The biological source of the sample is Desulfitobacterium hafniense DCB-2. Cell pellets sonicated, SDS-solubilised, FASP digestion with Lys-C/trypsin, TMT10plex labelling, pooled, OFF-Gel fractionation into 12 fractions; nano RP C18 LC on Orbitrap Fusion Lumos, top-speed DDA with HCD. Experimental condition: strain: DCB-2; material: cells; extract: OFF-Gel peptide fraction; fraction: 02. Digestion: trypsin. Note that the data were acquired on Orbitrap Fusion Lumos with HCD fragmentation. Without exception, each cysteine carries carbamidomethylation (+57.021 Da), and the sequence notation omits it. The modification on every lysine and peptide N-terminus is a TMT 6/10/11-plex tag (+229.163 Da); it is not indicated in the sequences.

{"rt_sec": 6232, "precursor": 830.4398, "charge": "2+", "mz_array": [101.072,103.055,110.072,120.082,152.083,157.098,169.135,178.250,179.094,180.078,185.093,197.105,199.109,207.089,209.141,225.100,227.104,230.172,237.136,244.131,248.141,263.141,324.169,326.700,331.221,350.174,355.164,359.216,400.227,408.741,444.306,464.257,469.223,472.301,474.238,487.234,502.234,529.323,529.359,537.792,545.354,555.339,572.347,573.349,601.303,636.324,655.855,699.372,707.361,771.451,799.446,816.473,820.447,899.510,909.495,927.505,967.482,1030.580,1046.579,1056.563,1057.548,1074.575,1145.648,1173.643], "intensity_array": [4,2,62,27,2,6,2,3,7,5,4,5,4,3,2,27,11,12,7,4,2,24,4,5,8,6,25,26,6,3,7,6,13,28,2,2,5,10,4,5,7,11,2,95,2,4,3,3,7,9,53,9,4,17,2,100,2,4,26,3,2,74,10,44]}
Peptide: EITPEQFVHSPF 99%
Calculated monoisotopic mass: 1658.8507 Da | Precursor error: +8.6 ppm | Intensity explained: 89% | Bonds covered: 9 of 11 | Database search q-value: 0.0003 | Protein match: Flavin reductase like domain-containing protein (Dhaf_2545, B8FV63) | Species: Desulfitobacterium hafniense | Observed mass: 1658.865 Da | Stretches of unproven order: P4-E5, P11-F12
Peaks accounted for: 927.505 = b6+; 573.349 = b3+; 1074.575 = b7+; 110.072 = H immonium; 799.446 = b5+; 1173.643 = b8+; 472.301 = b2+; 225.100 = internal HS; 120.082 = F immonium; 1046.579 = a7+; 359.216 = b1+; 355.164 = internal PEQ; 263.141 = y2+; 899.510 = a6+; 469.223 = y4-H2O+; 230.172 = whole tag; 555.339 = b3-H2O+; 227.104 = internal PE; 1145.648 = a8+; 771.451 = a5+; 331.221 = a1+; 444.306 = a2+; 237.136 = internal VH; 545.354 = a3+; 157.098 = internal SP-CO; 350.174 = y3+; 502.234 = internal PEQF; 197.105 = internal HS-CO; 185.093 = internal SP; 199.109 = internal TP; 101.072 = Q immonium; 324.169 = internal VHS; 699.372 = b10++; 655.855 = b9++; 1056.563 = b7-H2O+; 207.089 = internal HS-H2O; 1057.548 = b7-NH3+; 909.495 = b6-H2O+; 601.303 = internal PEQFV; 487.234 = y4+; 209.141 = internal VH-CO